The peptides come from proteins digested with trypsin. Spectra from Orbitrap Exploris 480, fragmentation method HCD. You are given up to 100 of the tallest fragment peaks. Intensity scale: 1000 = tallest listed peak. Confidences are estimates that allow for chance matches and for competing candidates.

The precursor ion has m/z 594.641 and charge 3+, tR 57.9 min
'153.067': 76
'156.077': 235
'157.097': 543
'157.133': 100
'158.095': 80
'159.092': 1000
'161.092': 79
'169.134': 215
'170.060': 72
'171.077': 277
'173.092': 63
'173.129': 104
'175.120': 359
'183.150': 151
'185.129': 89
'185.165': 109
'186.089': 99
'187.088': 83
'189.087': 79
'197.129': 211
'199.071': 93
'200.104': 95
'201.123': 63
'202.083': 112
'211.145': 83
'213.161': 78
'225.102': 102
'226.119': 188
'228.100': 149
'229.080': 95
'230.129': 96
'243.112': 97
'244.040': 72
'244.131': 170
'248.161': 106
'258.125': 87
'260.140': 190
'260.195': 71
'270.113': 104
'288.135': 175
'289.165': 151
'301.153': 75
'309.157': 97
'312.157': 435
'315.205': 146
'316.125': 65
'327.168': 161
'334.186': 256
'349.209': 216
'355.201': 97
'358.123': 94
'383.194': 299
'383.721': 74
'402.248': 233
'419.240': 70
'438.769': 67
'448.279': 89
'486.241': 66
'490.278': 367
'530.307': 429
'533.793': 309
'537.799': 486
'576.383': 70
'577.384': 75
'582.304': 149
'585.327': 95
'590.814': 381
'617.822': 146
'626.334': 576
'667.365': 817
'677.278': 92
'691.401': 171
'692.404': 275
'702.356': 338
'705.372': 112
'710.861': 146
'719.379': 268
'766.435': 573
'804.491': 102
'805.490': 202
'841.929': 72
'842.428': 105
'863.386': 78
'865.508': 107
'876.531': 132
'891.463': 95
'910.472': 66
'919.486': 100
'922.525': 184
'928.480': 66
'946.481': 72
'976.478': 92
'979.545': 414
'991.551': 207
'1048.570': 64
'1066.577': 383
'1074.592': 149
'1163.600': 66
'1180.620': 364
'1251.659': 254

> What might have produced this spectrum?
VGSTWANSGGVVHQLNR
How sure: 99%

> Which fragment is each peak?
175.120 [y1 +R], 289.165 [y2 +N], 402.248 [y3 +L], 530.307 [y4 +Q], 667.365 [y5 +H], 334.186 [y5++], 766.435 [y6 +V], 383.721 [y6++], 865.508 [y7 +V], 922.525 [y8 +G], 979.545 [y9 +G], 490.278 [y9++], 1066.577 [y10 +S], 533.793 [y10++], 1180.620 [y11 +N], 590.814 [y11++], 1251.659 [y12 +A], 626.334 [y12++], 719.379 [y13++ +W], 841.929 [y16++ +GST], 157.097 [b2 +VG], 244.131 [b3 +S], 158.095 [y1-NH3], 1048.570 [y10-H2O], 1163.600 [y11-NH3], 582.304 [y11-NH3++], 617.822 [y12-NH3++], 710.861 [y13-NH3++], 226.119 [b3-H2O], 327.168 [b4-H2O], 891.463 [prec++], 161.092 [int ST-CO], 171.077 [int ST-H2O], 186.089 [int AN], 189.087 [int ST], 202.083 [int NS], 230.129 [int WA-CO], 258.125 [int WA], 260.140 [int TW-CO], 288.135 [int TW], 301.153 [int SGGV], 316.125 [int NSGG], 159.092 [imm(W)], 842.428 [y16++ M+1]